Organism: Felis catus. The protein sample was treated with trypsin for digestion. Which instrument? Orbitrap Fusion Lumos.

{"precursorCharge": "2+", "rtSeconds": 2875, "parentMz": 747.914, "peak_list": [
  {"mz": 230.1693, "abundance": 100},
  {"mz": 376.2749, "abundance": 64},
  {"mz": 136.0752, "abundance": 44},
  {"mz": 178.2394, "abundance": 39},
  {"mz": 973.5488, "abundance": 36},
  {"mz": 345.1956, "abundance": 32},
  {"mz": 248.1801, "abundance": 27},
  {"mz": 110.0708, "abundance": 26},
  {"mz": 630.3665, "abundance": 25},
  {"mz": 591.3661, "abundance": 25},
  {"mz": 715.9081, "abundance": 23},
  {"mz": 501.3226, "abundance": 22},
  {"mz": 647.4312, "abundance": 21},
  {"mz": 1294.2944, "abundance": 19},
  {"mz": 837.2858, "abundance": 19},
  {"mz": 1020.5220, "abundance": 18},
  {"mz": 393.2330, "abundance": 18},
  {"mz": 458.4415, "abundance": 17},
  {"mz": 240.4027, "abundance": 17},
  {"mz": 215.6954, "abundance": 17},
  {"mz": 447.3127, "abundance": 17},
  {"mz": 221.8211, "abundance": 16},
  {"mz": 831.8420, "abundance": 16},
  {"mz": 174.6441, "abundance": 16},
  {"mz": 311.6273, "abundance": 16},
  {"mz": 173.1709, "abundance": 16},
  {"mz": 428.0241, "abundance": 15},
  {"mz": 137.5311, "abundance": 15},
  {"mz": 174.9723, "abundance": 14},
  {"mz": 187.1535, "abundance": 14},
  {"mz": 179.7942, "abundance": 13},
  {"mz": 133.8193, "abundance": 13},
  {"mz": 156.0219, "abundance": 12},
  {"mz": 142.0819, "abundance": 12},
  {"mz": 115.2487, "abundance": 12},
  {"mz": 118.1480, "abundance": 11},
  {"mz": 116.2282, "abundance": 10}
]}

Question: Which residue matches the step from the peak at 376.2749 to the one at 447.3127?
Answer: gap=71.0378; residue=alanine (A); residue mass=71.0371

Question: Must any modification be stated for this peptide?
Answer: Yes, the peptide carries a TMT 6/10/11-plex tag on the N-terminus and a TMT 6/10/11-plex tag on K9.

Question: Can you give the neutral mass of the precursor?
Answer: First m/z − 1.00728, then × 2: 1493.813 Da.

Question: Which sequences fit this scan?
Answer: [+229.1629]-YEPNDSLAK[+229.1629], secure, 99%

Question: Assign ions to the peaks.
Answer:
136.0752: immonium Y
230.1693: cleaved tag
376.2749: y1
393.2330: b1
447.3127: y2
647.4312: y4
973.5488: y7

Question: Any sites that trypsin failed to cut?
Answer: No site was missed.